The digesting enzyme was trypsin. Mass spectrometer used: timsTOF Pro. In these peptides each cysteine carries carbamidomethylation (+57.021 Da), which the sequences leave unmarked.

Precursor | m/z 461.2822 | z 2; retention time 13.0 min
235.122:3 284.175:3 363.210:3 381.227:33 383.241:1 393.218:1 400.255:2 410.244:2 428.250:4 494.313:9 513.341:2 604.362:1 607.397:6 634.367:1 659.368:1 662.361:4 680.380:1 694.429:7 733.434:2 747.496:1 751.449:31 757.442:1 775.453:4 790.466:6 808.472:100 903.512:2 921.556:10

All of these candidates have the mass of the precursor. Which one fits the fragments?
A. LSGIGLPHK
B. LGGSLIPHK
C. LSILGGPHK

Best fit: B
b and y ions matched to peaks: 6 for A, 9 for B and 4 for C.

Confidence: 99%
Peak assignments: 235.122 internal-PH, 284.175 y(2), 381.227 y(3), 400.255 a(5), 410.244 b(5)-H2O, 428.250 b(5), 494.313 y(4), 607.397 y(5), 694.429 y(6), 733.434 y(7)-H2O, 751.449 y(7), 757.442 b(8)-H2O, 775.453 b(8), 790.466 y(8)-H2O, 808.472 y(8), 921.556 precursor